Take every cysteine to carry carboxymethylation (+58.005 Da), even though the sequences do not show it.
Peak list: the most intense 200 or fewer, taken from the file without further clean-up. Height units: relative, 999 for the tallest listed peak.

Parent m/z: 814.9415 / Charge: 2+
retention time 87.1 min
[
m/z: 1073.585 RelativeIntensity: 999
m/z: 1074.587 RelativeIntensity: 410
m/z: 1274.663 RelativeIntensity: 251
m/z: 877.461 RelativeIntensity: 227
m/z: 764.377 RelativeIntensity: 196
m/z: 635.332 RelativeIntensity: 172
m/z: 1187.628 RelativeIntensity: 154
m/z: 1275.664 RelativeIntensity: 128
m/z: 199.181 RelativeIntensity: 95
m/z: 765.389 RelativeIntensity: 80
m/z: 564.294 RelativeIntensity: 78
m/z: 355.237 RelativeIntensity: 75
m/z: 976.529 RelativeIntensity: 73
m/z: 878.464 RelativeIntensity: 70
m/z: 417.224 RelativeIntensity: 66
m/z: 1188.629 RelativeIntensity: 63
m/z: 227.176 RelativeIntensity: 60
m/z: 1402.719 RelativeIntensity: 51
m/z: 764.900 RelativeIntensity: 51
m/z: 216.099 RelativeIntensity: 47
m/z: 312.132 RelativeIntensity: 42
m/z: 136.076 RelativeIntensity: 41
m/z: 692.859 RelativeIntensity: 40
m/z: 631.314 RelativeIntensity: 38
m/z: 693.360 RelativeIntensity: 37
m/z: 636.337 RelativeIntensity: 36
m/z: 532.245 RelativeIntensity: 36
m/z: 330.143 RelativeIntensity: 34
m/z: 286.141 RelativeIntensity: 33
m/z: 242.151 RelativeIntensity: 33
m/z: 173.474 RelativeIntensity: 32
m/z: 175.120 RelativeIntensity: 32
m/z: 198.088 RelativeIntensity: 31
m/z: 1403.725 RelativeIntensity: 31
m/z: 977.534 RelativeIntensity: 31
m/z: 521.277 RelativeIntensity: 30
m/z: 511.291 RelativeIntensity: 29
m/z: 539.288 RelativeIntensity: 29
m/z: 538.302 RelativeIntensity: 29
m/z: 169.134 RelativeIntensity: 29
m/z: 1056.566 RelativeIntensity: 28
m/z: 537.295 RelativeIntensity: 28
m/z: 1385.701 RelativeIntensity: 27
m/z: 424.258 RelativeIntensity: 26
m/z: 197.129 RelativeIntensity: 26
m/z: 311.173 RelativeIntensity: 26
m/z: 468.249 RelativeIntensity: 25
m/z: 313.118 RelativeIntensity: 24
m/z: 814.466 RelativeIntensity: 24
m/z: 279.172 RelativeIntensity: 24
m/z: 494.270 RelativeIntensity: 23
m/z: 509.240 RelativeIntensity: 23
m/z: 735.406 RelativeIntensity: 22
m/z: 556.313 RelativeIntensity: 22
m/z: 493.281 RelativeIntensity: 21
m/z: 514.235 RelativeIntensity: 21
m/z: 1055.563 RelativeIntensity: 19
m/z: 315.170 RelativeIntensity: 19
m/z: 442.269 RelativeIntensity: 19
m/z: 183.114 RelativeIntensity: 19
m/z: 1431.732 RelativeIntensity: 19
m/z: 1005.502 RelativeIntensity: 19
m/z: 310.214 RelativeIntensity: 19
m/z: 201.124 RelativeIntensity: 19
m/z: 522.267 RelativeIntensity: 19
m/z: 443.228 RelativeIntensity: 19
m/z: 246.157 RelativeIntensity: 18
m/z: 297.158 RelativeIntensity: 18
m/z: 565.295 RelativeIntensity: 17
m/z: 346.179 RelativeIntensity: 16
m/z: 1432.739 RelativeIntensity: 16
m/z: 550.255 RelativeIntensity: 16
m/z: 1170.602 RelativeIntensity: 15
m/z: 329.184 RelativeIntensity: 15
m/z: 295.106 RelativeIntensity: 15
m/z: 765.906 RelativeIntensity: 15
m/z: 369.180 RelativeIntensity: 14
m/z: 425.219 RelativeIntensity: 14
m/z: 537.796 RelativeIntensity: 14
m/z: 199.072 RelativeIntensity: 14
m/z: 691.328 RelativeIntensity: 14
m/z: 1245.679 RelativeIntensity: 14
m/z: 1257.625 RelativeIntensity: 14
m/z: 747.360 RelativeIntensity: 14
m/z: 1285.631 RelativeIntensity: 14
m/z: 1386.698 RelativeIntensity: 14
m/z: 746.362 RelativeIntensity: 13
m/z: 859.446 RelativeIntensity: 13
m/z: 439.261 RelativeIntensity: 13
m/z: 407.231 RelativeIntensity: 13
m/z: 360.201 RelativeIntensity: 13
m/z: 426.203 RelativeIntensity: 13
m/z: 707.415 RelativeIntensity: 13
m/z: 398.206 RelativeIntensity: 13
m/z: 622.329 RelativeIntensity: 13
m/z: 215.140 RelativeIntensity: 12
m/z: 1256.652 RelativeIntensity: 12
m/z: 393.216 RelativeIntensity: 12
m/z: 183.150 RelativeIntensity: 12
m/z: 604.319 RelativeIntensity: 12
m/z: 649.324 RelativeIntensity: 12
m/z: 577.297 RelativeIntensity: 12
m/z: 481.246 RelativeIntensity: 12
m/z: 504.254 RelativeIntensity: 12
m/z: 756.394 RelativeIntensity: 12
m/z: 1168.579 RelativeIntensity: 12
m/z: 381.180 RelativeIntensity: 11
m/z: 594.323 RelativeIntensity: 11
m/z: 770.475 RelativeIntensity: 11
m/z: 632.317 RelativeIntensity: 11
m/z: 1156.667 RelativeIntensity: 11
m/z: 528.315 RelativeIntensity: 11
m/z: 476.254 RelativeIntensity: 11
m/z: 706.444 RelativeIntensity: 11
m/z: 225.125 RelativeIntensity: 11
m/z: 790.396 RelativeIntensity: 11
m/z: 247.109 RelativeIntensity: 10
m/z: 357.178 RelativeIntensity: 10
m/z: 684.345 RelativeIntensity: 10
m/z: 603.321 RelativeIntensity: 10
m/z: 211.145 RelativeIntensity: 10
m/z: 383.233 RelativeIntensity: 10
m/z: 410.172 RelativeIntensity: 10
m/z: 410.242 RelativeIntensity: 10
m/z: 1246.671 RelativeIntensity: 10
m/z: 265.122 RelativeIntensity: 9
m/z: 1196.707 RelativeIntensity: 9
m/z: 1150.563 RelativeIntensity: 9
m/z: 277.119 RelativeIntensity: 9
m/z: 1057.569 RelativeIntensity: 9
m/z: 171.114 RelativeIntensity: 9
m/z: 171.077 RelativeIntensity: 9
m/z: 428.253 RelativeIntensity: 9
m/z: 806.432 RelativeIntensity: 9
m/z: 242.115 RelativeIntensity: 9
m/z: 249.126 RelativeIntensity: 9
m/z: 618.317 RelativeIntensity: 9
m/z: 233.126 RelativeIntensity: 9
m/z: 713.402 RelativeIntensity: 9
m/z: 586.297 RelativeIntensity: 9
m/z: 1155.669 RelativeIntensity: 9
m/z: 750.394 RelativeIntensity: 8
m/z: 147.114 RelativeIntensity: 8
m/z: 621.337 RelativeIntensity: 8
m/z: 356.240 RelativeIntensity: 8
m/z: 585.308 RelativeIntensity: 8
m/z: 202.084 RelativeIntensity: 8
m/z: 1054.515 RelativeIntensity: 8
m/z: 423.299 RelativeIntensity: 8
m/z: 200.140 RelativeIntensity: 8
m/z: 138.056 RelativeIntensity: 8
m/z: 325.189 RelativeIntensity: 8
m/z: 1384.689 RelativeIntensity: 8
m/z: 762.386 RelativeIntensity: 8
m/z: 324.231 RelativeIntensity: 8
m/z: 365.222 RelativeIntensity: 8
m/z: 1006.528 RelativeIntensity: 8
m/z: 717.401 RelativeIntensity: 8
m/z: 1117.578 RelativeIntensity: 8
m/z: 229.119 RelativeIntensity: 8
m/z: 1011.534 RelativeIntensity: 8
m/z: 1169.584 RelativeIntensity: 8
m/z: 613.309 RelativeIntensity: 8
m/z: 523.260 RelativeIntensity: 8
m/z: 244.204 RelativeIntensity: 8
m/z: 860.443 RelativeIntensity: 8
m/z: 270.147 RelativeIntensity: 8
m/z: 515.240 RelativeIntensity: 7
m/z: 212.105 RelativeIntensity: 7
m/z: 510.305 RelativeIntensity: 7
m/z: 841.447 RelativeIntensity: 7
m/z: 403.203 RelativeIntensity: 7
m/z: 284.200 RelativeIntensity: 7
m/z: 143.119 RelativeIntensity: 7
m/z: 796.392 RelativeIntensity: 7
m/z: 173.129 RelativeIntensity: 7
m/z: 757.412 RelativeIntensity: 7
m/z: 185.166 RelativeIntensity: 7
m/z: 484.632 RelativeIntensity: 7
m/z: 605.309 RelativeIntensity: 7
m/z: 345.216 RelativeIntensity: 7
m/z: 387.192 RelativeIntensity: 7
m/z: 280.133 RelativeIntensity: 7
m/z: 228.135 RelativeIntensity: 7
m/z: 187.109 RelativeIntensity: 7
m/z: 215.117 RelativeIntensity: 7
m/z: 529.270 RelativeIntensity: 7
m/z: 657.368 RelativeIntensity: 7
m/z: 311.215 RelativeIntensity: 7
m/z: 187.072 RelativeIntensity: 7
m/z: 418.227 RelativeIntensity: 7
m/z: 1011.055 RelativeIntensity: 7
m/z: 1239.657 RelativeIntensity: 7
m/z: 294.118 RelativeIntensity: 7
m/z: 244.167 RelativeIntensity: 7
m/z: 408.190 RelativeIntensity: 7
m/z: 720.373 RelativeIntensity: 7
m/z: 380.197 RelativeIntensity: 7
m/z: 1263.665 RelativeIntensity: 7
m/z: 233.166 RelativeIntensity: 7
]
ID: LLQSNPVLEAFGNAR
Posterior probability: 99%
PTMs: none
Formula: C72H117N21O22
Error: +0.1 ppm
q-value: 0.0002
Fragment assignments: int(PV-CO) 169.134; y_1 175.120; int(PV) 197.129; int(QS-H2O) 198.088; a_2 199.181; int(SN) 202.084; int(NP) 212.105; int(QS) 216.099; b_2 227.176; int(LQ) 242.151; y_2 246.157; int(PVL) 310.214; int(NPV) 311.173; int(PVL) M+1 311.215; int(QSN-H2O) 312.132; int(LQS) 329.184; int(QSN) 330.143; b_3 355.237; b_3 M+1 356.240; y_3 360.201; int(SNPV) 398.206; y_4 417.224; y_4 M+1 418.227; b_4-H2O 424.258; int(PVLE) 439.261; b_4 442.269; int(LQSN) 443.228; a_5 528.315; y_10^2 537.295; y_10^2 M+1 537.796; b_5-H2O 538.302; b_5-NH3 539.288; b_5 556.313; y_5 564.294; y_5 M+1 565.295; y_11-H2O^2 585.308; y_11^2 594.323; y_6 635.332; y_6 M+1 636.337; int(PVLEAF) 657.368; y_13-H2O^2 692.859; y_13-H2O^2 M+1 693.360; b_7-NH3 735.406; y_7-H2O 746.362; y_7 764.377; parent-NH3^2 806.432; y_8-H2O 859.446; y_8-H2O M+1 860.443; y_8 877.461; y_8 M+1 878.464; y_9 976.529; y_9 M+1 977.534; y_10-H2O 1055.563; y_10-NH3 1056.566; y_10-NH3 M+1 1057.569; y_10 1073.585; y_10 M+1 1074.587; y_11-NH3 1170.602; y_11 1187.628; y_11 M+1 1188.629; y_12-H2O 1256.652; y_12-NH3 1257.625; y_12 1274.663; y_12 M+1 1275.664; y_13-NH3 1385.701; y_13-NH3 M+1 1386.698; y_13 1402.719; y_13 M+1 1403.725

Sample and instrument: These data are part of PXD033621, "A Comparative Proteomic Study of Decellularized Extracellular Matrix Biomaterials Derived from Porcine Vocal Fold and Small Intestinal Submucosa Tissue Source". Sample organism: Sus scrofa. Sample conditions: material: small intestinal submucosa; treatment: decellularized (commercial). The peptides result from digestion with trypsin. Acquisition was done on Orbitrap Fusion.